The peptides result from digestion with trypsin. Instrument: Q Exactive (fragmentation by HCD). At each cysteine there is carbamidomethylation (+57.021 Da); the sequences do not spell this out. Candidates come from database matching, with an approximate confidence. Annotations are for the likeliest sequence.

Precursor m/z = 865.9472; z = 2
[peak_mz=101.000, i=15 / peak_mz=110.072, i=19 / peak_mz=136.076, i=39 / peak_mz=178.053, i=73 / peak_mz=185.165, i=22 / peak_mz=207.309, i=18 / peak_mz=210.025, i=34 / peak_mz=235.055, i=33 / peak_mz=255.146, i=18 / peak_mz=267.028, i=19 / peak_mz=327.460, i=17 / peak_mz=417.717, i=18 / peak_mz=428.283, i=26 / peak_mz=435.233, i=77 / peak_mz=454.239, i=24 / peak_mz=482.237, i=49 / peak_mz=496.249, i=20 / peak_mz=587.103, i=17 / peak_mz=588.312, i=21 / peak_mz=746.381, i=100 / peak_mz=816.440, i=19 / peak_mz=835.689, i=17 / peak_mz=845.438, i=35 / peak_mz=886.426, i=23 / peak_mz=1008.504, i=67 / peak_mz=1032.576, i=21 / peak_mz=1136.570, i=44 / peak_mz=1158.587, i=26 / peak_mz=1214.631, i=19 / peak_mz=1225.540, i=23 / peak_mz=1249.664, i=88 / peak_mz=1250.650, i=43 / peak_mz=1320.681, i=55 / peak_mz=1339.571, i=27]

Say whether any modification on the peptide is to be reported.
No, none to report.

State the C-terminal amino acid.
Residue: arginine (R).

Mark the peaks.
435.233 y3
746.381 y6
845.438 y7
1008.504 y8
1136.570 y9
1249.664 y10
1320.681 y11
482.237 b5
886.426 b8
255.146 y2-17
496.249 y8-17^2
454.239 a5
110.072 immonium H
136.076 immonium Y

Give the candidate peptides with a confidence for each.
VSSHALQYVPVDYPR
Confidence: secure

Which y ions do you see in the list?
y3, y6, y7, y8, y9, y10 and y11.